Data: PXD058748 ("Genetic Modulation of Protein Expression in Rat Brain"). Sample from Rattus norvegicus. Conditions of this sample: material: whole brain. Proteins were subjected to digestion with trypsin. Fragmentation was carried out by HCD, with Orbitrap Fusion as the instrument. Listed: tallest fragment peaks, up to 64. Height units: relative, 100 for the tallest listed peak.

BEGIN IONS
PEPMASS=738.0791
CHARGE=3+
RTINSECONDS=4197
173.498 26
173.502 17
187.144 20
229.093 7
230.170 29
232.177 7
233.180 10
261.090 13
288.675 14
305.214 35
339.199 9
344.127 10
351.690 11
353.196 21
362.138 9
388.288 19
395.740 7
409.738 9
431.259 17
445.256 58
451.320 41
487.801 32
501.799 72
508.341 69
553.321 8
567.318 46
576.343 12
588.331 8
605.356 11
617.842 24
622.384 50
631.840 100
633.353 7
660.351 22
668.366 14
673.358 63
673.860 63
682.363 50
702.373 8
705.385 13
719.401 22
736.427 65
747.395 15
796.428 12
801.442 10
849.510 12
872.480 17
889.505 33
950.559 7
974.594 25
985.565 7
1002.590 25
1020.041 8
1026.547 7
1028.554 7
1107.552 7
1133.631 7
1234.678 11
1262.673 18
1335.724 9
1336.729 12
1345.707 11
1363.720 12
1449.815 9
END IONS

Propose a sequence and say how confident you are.
[TMTpro]-RDEIAIMETINNGK[TMTpro]
Certainty: 99%
Lower-ranked matches: none found

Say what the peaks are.
229.093 (internal NN), 261.090 (internal ME), 288.675 (b2++), 305.214 (whole tag), 344.127 (internal MET-H2O), 353.196 (b3++), 362.138 (internal MET), 409.738 (b4++), 445.256 (b5++), 451.320 (y1), 501.799 (b6++), 508.341 (y2), 567.318 (b7++), 576.343 (b2), 605.356 (y3-NH3), 622.384 (y3), 631.840 (b8++), 673.358 (b9-H2O++), 673.860 (b9-H2O++ 13C), 682.363 (b9++), 705.385 (b3), 719.401 (y4-NH3), 736.427 (y4), 801.442 (b4-NH3), 849.510 (y5), 872.480 (b5-NH3), 889.505 (b5), 950.559 (y6), 974.594 (a6), 985.565 (b6-NH3), 1002.590 (b6), 1133.631 (b7), 1234.678 (a8), 1262.673 (b8), 1335.724 (a9), 1336.729 (a9 13C), 1345.707 (b9-H2O), 1363.720 (b9)

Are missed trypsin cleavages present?
1 skipped, after R1.

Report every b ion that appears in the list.
b2, b3, b4, b5, b6, b7, b8 and b9.